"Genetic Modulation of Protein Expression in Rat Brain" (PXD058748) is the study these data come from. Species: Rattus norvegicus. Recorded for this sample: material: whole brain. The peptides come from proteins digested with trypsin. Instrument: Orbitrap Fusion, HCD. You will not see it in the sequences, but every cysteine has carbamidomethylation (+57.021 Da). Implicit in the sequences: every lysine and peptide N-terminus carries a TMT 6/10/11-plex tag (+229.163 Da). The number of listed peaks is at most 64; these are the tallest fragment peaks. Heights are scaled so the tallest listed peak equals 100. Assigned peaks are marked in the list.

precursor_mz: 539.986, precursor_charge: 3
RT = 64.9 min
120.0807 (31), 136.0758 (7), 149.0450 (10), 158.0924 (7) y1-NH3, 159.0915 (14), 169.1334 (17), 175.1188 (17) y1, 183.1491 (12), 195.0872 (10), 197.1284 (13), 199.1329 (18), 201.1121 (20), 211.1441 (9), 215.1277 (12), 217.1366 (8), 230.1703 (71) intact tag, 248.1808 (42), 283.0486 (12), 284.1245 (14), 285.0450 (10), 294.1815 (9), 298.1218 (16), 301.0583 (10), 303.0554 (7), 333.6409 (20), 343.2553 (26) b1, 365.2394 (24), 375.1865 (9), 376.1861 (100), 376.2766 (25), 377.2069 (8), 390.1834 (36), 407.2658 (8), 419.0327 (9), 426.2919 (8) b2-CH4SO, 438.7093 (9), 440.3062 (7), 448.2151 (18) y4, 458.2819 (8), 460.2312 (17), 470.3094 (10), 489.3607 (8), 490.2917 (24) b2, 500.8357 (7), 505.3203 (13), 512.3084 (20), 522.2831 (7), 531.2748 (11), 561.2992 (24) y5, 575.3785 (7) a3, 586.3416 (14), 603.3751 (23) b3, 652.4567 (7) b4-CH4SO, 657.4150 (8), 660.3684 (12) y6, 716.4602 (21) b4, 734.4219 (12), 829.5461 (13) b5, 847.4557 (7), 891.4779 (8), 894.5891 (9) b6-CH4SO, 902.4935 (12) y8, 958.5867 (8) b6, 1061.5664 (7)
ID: LM(ox)LLLEVISGER (0.99)
Elemental formula: C69[13C]4H129N16[15N]O21S; Intensity explained: 30%; Observed mass: 1616.936 Da; Order not shown by the fragments: S9-E11